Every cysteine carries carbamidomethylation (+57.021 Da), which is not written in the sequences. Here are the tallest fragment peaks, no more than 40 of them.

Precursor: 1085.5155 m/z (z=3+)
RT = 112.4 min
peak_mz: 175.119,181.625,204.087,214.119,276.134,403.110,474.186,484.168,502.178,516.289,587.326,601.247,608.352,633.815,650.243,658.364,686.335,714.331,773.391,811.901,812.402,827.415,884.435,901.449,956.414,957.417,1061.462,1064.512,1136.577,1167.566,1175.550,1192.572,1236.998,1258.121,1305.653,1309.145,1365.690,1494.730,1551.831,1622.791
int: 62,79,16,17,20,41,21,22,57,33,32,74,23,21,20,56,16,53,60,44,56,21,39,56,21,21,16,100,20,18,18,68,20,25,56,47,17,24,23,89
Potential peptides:
1) DGDDVVIIGVFQGDSDPGYLQYQDAANNLR, 0.99
Mods: none
Chemical formula: C141H212N38O51
Calculated mass: 3253.5164 Da
Matched intensity: 72%
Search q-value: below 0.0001
Order not fixed by the main ion series: D1-D4, V10-D16, P17-Y19, N27-L29
Fragment assignments:
- 1064.512: y9
- 1622.791: y14
- 601.247: b6
- 1192.572: y10
- 175.119: y1
- 773.391: y7
- 502.178: b5
- 901.449: y8
- 1305.653: y11
- 658.364: y6
- 812.402: y14^2+i
- 714.331: b7
- 811.901: y14^2
- 403.110: b4
- 884.435: b9
- 516.289: y4
- 587.326: y5
- 484.168: b5-18
- 827.415: b8
- 474.186: a5
- 276.134: internal-FQ
- 1175.550: y10-17
- 686.335: a7

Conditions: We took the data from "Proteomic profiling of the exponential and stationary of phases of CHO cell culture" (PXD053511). Organism: Cricetulus griseus. Sample conditions: strain: CHO-K1GS (non-antibody producing); material: cell pellet; medium: CD FortiCHO with 4 mM L-glutamine; treatment: cycloheximide before harvest; dose: 100 µg/ml for 5 min; time: 96 h (exponential phase). Proteins were proteolysed with trypsin. Spectra from Orbitrap Eclipse, fragmentation method HCD.